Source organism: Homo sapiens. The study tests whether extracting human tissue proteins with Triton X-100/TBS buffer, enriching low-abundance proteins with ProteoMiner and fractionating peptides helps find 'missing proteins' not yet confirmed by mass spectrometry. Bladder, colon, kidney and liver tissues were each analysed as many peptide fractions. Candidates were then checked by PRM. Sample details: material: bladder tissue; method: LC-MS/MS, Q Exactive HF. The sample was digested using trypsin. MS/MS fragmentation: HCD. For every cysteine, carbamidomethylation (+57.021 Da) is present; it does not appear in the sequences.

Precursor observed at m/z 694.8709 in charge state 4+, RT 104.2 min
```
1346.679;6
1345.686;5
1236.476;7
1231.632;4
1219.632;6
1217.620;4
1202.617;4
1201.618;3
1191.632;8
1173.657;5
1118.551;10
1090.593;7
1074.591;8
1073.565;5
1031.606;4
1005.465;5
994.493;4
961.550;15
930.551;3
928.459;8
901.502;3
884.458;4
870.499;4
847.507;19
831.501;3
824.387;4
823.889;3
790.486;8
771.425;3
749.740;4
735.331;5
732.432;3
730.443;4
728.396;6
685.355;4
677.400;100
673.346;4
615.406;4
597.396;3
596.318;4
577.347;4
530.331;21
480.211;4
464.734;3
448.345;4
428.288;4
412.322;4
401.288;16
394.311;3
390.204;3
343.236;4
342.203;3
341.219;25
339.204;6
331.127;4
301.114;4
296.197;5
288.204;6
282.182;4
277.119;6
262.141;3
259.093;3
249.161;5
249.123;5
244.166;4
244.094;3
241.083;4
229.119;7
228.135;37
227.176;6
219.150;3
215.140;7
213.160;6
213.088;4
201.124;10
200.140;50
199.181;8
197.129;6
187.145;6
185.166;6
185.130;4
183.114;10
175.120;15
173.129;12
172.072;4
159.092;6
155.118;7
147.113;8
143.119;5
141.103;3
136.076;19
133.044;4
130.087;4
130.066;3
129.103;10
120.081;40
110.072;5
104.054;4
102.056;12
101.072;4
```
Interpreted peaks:
y1: 175.120
y2: 288.204
y3: 401.288
y4: 530.331
y5: 677.400
y5++: 339.204
y6: 790.486
y7: 847.507
y8: 961.550
y9: 1090.593
y10: 1219.632
b2: 228.135
b3: 341.219
b12: 1345.686
b12++: 673.346
y9-NH3: 1073.565
y10-H2O: 1201.618
y10-NH3: 1202.617
a2: 200.140
int NG: 172.072
int LA: 185.130
int LV-CO: 185.166
int LI-CO: 199.181
int VE-CO: 201.124
int LV: 213.160
int LI: 227.176
int VE: 229.119
int EE-H2O: 241.083
int EN: 244.094
int FE-CO: 249.123
int EE: 259.093
int FE: 277.119
int DNA: 301.114
int LVE: 342.203
int IFE: 390.204
E immonium: 102.056
F immonium: 120.081
Y immonium: 136.076
b12 isotope: 1346.679
Suggested sequence: NLIYDNADNKLALVEENGIFELLR [confident, 99%]
PTMs: none
Formula: C124H198N32O40
Mass error: +3.7 ppm
Matched intensity: 63%
Measured neutral mass: 2775.454 Da
Order not fixed by the main ion series: N1-L2, Y4-A12, L13-V14